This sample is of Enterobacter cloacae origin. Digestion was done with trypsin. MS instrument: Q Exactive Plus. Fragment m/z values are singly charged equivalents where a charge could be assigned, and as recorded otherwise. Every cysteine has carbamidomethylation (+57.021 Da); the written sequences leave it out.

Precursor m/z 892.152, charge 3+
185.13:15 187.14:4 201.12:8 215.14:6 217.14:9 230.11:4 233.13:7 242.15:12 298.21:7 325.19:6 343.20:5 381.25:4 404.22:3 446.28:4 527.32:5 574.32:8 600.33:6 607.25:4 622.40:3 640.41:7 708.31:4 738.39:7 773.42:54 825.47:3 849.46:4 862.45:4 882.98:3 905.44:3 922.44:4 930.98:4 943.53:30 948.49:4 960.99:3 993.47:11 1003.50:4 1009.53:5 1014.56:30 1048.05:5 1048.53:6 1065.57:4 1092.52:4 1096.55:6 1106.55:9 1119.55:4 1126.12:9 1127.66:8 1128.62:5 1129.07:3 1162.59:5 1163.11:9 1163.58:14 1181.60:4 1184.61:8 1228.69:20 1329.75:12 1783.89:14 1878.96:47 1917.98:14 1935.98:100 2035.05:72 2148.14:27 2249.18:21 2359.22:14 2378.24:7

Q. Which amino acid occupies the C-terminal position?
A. R, arginine.

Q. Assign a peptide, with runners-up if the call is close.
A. AILQTLVGPGEEHTTLAGLPTEASIR
Estimated confidence: very high, 99%

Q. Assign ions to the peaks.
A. y4 at 446.28 | y7 +PTE at 773.42 | y9 +GL at 943.53 | y10 +A at 1014.56 | y11 +L at 1127.66 | y12 +T at 1228.69 | y13 +T at 1329.75 | y18 at 1878.96 | y19 +G at 1935.98 | y20 +V at 2035.05 | y21 +L at 2148.14 | y22 +T at 2249.18 | b2 +AI at 185.13 | b3 +L at 298.21 | b5 +QT at 527.32 | b6 +L at 640.41 | y18-H2O²⁺ at 930.98 | y19-H2O at 1917.98 | y20-NH3²⁺ at 1009.53 | y21-H2O²⁺ at 1065.57 | y23-H2O at 2359.22 | b6-H2O at 622.40 | int. TL-CO at 187.14 | int. SI at 201.12 | int. TL at 215.14 | int. QT at 230.11 | int. LQ at 242.15 | int. LQT-H2O at 325.19 | int. LQT at 343.20

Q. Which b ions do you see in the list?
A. b2, b3, b5 and b6.